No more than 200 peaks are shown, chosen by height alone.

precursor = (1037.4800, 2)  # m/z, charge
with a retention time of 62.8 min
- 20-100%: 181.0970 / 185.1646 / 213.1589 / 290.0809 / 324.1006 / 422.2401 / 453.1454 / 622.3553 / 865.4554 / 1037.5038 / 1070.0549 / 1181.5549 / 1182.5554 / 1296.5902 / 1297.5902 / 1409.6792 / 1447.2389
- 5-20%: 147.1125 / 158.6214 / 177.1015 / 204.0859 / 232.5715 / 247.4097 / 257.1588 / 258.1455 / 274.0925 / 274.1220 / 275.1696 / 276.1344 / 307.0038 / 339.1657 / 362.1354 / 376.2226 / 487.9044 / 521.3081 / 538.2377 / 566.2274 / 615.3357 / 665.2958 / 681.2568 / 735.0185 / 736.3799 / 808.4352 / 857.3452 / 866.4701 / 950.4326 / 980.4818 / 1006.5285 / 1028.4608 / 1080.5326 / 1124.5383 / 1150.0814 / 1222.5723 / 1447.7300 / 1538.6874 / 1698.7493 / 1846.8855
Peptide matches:
1. LVYC(cam)EIDGSGN(deam)GWTVFQK 99%
Formula: C93H136N22O30S | Intensity explained: 67% | Cleavages seen: 14 of 17 | Source protein: Fibrinogen gamma chain (FGG, P02679) | Position in protein: 205-222 | Organism: Homo sapiens
Peak labels:
147.1125: y1
275.1696: y2
422.2401: y3
521.3081: y4
622.3553: y5
808.4352: y6
865.4554: y7
980.4818: y8
1124.5383: y10
1181.5549: y11
1296.5902: y12
1409.6792: y13
1698.7493: y15
213.1589: b2
376.2226: b3
665.2958: b5
950.4326: b8
257.1588: y2-H2O
258.1455: y2-NH3
185.1646: a2
276.1344: internal FQ
290.0809: internal C(cam)E
324.1006: internal YC(cam)
453.1454: internal YC(cam)E
566.2274: internal YC(cam)EI
1182.5554: y11 iso1
1297.5902: y12 iso1

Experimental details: The sample under study is from Homo sapiens. The sample: material: serum antibodies; extract: desmoglein affinity-purified (bound) fraction; method: LC-MS/MS, Q Exactive Plus. Fragmentation mode: HCD.